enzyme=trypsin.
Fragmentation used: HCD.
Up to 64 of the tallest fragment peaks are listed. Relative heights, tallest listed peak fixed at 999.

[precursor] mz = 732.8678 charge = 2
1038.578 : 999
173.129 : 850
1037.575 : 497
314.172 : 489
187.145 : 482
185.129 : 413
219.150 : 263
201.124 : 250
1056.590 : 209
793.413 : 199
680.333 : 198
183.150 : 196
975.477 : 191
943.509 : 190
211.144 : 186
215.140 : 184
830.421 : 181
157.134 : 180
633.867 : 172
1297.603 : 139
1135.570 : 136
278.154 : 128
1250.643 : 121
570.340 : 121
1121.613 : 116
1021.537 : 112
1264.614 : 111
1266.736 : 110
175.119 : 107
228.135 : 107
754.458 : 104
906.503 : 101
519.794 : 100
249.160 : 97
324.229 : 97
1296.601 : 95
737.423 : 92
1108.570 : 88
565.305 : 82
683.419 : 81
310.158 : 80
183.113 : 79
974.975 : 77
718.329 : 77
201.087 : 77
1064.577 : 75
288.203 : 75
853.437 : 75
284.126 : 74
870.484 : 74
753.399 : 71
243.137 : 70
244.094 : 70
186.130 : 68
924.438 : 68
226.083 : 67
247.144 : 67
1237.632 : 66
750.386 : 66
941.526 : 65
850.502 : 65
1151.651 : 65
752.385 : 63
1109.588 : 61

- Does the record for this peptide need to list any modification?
  No reportable modification.

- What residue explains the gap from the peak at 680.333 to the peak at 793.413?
  The gap amounts to 113.080; the matching residue is leucine or isoleucine (L/I) at residue mass 113.084.

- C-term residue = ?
  Lysine, i.e. K.

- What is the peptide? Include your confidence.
  SLENDLIDSSIMK
Conf.: 99%

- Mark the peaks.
  a2 173.13
b2 201.12
y7 793.41
y6 680.33
y10 1135.57
y2 278.15
y9 1021.54
y11 1264.61
y8 906.50
y5 565.31
b2-H2O 183.11

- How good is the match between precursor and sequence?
  Against the calculated m/z of 732.8662, the error is +2.2 ppm.

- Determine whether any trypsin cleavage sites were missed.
  None were missed.

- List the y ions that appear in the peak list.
  y2, y5, y6, y7, y8, y9, y10 and y11.

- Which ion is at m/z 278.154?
  At m/z 278.154 the ion is y2, which denotes the last 2 residues (MK), charge 1+.